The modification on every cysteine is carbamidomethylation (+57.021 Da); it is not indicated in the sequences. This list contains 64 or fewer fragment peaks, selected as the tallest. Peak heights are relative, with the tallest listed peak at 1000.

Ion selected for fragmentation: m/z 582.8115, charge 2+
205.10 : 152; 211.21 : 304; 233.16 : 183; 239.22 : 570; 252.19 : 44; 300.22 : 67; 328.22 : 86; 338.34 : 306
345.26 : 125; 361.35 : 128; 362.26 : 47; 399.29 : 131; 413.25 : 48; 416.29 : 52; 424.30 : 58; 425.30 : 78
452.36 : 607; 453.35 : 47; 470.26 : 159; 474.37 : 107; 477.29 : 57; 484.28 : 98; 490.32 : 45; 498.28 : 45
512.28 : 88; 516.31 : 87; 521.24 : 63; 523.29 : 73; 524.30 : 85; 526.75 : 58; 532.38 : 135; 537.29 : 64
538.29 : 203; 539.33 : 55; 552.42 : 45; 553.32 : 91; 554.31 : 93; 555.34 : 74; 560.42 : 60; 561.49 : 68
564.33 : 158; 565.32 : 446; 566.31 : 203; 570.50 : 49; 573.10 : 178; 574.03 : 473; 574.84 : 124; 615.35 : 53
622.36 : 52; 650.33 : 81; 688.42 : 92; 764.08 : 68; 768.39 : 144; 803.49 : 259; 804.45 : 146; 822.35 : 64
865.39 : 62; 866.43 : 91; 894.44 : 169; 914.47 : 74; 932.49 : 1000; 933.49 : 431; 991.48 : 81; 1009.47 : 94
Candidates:
1) TMEDTLLTIK [0.99]
PTMs: none; Formula: C50H89N11O18S; Precursor mass error: -2.0 ppm; Share of listed intensity explained: 35%; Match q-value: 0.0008; Order taken from the database: T5-L6, T8-K10
Ion assignments:
932.49  y8
574.03  precursor-H2O^2+
933.49  y8 13C
803.49  y7
233.16  b2
205.10  a2
804.45  b7
532.38  y9^2+
361.35  y3
474.37  y4
688.42  y6
914.47  y8-H2O
477.29  b4
570.50  y5-NH3

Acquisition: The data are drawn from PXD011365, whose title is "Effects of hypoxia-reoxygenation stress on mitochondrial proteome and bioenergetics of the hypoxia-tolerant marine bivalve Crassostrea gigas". The sample originates from Magallana gigas. The sample: material: gill mitochondria; extract: phosphoprotein-enriched mitochondrial proteins. Enzymatic digestion was performed using trypsin. MS2 resolution: low (0.5 m/z tolerance).